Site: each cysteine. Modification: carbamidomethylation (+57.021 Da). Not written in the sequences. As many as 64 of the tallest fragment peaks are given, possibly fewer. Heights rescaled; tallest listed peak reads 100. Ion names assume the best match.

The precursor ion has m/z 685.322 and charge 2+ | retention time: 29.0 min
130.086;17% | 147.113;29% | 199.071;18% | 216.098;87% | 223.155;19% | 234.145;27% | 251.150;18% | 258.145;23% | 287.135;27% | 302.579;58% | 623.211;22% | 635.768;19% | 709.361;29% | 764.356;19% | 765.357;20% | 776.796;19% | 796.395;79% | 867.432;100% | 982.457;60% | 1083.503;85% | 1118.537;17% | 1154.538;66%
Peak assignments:
mz,ion
199.071,b2-NH3
216.098,b2
287.135,b3
709.361,y6
796.395,y7
867.432,y8
982.457,y9
1083.503,y10
1154.538,y11
Call: TNATDASGNTVYR - confident, 99%
PTMs: none
Matched intensity: 64%
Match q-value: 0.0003
Protein's organism: Cajanus cajan
Measured neutral mass: 1368.629 Da
Stretches of unproven order: T1-N2, G8-R13

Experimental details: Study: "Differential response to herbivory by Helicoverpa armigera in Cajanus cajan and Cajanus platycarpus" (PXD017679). Species sampled: Cajanus cajan. Conditions of this sample: material: leaf. Digestion: trypsin. Spectra were acquired on Q Exactive HF.